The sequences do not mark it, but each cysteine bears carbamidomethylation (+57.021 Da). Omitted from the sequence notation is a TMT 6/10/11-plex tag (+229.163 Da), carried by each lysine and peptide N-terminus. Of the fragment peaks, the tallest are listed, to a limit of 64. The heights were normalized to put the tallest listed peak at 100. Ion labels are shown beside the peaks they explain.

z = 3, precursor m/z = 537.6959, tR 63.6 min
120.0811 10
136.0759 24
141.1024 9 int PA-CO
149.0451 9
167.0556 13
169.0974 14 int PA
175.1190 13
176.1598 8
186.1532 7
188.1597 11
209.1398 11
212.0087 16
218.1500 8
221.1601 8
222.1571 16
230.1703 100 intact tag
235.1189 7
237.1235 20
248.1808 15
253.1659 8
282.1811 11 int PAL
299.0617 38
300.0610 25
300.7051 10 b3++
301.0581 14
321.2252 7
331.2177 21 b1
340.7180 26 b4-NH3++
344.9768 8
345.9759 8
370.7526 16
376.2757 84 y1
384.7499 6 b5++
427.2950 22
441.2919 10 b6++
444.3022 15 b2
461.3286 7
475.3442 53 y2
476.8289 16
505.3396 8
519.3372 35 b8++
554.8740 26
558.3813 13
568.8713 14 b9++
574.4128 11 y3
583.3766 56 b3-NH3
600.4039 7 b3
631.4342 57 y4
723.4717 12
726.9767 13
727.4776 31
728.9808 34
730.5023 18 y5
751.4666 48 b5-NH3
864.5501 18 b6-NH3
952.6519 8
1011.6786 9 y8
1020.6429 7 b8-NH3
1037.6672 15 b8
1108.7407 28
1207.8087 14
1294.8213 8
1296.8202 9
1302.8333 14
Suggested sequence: TLRPALVGVVK
ID confidence: secure
Matched intensity: 53% | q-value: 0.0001 | Species: Mus musculus

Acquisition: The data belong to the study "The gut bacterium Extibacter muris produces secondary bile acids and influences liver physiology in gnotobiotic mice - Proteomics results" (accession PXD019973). In terms of species, the sample is from Mus musculus. Sample details: material: liver. Cleavage enzyme: trypsin. These spectra were measured on Q Exactive HF.